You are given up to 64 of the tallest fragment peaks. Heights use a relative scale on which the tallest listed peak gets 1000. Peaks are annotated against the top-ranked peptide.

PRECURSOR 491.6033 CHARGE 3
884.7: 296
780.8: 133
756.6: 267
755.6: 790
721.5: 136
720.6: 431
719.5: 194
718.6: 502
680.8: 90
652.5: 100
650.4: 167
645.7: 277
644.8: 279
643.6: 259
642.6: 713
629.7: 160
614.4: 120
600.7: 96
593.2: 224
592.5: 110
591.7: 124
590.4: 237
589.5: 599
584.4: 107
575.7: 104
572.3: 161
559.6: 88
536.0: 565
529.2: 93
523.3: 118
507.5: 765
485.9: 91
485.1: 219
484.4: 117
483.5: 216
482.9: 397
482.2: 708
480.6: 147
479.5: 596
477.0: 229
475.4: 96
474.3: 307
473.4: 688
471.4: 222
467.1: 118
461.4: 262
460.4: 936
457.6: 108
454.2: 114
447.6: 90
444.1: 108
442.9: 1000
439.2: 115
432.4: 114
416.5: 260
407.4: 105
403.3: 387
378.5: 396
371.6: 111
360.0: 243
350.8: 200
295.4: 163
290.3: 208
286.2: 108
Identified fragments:
  290.3 y2
  403.3 y3
  460.4 y4
  589.5 y5
  718.6 y6
  360.0 y6²⁺
  416.5 y7²⁺
  642.6 b6
  755.6 b7
  378.5 b7²⁺
  884.7 b8
  442.9 b8²⁺
  507.5 b9²⁺
  536.0 b10²⁺
  295.4 b3-H2O or y5²⁺
  461.4 y4+i
  590.4 y5+i
  643.6 b6+i
  719.5 y6+i
  756.6 b7+i
Assignment: KAIESLLEEGIDR - 99%
Molecular formula: C63H109N17O23 | Theoretical neutral mass: 1471.7882 Da | Precursor error: -0.1 ppm | Observed mass: 1471.788 Da | Stretches of unproven order: K1-L6, D12-R13

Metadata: Source species: Selaginella moellendorffii. Enzyme: trypsin. Mass spectrometer: Orbitrap Fusion Lumos. Fragments were measured at unit resolution, so match them within 0.5 m/z.